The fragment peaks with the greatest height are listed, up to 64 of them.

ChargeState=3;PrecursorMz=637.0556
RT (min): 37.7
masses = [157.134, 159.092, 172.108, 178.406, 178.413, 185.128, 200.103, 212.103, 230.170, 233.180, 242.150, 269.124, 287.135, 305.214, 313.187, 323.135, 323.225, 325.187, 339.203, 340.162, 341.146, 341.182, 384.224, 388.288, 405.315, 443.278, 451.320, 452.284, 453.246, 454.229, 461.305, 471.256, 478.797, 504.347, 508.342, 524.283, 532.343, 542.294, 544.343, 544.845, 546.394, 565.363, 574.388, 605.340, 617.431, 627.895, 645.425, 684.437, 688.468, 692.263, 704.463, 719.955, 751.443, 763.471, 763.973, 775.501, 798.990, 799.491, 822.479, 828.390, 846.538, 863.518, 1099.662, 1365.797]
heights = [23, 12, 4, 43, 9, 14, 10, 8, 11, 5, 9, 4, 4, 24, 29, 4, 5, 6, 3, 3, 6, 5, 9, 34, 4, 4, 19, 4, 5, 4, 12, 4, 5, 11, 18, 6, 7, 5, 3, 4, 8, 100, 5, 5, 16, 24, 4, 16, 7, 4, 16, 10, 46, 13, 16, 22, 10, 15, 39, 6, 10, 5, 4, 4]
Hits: {"ALQASALK(+304.21)AWGGK(+304.21)": "99%"}
Theoretical neutral mass: 1908.1442 Da
Mass error: +0.4 ppm
Share of listed intensity explained: 69%
Backbone bonds with an ion: 11 of 12
Source protein: Fructose-bisphosphate aldolase A (ALDOA, P04075)
Species: Homo sapiens
Observed mass: 1908.145 Da
Matched peaks: 565.363 = y3, 751.443 = y4, 822.479 = y5, 313.187 = b3, 305.214 = cleaved tag, 627.895 = y6 2+, 157.134 = a2, 451.320 = y1, 508.342 = y2, 684.437 = y7 2+, 704.463 = internal-SALK(+304.21), 763.973 = y9 2+ isotope, 617.431 = internal-ALK(+304.21), 799.491 = y10 2+ isotope, 185.128 = b2, 763.471 = y9 2+, 159.092 = W immonium, 504.347 = internal-K(+304.21)A, 798.990 = y10 2+, 719.955 = y8 2+, 200.103 = internal-QA, 242.150 = internal-LQ, 384.224 = b4, 546.394 = internal-LK(+304.21), 688.468 = internal-ALK(+304.21)A, 524.283 = b6-H2O, 453.246 = b5-H2O, 542.294 = b6, 172.108 = internal-QA-CO, 269.124 = internal-QAS-H2O, 287.135 = internal-QAS, 471.256 = b5, 544.845 = b8 2+ isotope, 454.229 = b5-NH3, 544.343 = b8 2+

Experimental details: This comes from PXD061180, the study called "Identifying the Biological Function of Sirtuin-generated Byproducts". Taxonomy: Homo sapiens. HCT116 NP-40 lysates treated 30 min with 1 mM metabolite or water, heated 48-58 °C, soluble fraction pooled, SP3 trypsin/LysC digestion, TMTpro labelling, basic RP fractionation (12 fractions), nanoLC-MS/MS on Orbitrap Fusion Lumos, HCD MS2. Sample conditions: strain: HCT116; material: cell lysate; extract: soluble fraction after 48-58 °C heat gradient; multiplexed treatments: water control, O-acetyl-ADP-ribose, ADP-ribose, nicotinamide, NAD, AMP (1 mM each). Digestion: trypsin. Mass spectrometer: Orbitrap Fusion Lumos. Fragmentation method: HCD.